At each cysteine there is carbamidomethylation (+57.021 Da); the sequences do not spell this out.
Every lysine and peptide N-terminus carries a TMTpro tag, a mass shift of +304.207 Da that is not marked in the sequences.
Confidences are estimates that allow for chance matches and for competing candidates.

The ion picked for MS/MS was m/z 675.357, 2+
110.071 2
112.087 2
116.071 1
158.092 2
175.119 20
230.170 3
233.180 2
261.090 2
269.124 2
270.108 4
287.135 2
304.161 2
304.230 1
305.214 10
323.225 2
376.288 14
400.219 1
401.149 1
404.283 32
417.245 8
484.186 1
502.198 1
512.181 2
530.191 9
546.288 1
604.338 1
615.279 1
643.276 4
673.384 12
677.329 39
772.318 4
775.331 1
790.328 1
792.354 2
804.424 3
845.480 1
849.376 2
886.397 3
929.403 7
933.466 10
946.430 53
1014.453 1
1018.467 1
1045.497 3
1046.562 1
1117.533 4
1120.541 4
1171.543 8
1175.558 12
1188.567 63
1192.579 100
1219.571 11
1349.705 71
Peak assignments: y1 = 175.119; y2 = 304.161; y3 = 417.245; y4 = 546.288; y5 = 677.329; y6 = 792.354; y7 = 849.376; y8 = 946.430; b1 = 404.283; b4 = 673.384; b5 = 804.424; b6 = 933.466; y1-NH3 = 158.092; y2-NH3 = 287.135; y3-NH3 = 400.219; y6-NH3 = 775.331; y8-NH3 = 929.403; a1 = 376.288; precursor = 1349.705; internal-PGD = 270.108; internal-PGDM = 401.149; internal-PGDME = 530.191; internal-PGDMEI = 643.276; imm(R-NH3) = 112.087; whole tag = 305.214
Peptide call: VPGDMEIER [0.99]
Formula: C51[13C]7H97N13[15N]2O19S; Calculated mass: 1348.6981 Da; Matched intensity: 57%; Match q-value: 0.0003

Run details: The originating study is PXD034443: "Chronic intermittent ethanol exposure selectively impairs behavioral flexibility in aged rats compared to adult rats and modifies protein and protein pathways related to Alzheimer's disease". The material is from Rattus norvegicus. The digest was prepared with trypsin. Data acquired on Q Exactive HF.